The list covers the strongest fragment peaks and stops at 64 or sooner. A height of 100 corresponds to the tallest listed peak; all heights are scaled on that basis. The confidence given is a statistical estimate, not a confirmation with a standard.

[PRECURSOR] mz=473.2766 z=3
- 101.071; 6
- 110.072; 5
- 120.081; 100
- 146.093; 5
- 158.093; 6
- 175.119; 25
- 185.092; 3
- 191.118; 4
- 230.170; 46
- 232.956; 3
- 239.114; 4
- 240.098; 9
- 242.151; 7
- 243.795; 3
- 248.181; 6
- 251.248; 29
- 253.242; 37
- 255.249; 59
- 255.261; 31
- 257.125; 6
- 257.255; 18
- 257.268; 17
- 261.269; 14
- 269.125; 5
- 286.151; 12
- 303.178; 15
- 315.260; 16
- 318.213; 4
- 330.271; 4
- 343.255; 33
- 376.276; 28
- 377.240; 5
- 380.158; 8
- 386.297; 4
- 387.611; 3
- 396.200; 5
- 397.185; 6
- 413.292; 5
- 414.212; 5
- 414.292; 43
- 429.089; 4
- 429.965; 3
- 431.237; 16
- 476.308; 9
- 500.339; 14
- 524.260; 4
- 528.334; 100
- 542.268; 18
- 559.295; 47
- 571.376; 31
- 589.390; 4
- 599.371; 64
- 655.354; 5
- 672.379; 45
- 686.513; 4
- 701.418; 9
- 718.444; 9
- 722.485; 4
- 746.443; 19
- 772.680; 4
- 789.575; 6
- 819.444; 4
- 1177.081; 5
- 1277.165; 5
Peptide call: [+229.1629]-LANAFLQQQR, high
Modified residues: a TMT 6/10/11-plex tag on the N-terminus
Formula: C60[13C]4H105N18[15N]O17
Bonds covered: 9 of 9
Precursor neutral mass: 1416.808 Da
Residues the ladder does not order: none
Identified fragments:
101.07 imm Q
120.08 imm F
158.09 y1-NH3
175.12 y1
230.17 tag ion
242.15 int. LQ
257.13 int. QQ
286.15 y2-NH3
303.18 y2
315.26 a1
343.26 b1
386.30 a2
414.21 y3-NH3
414.29 b2
431.24 y3
500.34 a3
528.33 b3
542.27 y4-NH3
559.30 y4
571.38 a4
599.37 b4
655.35 y5-NH3
672.38 y5
718.44 a5
746.44 b5
819.44 y6

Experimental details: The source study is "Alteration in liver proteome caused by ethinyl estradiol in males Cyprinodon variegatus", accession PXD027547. Origin (species): Cyprinodon variegatus. The sample: run type: fraction series; material: liver; sex: male; TMT mix: 5 ethinyl estradiol 100 ng/L pools and 5 solvent control (DMSO) pools; time: 7 days exposure. The proteins had been digested by trypsin. What were the spectra measured on? LTQ Orbitrap Elite.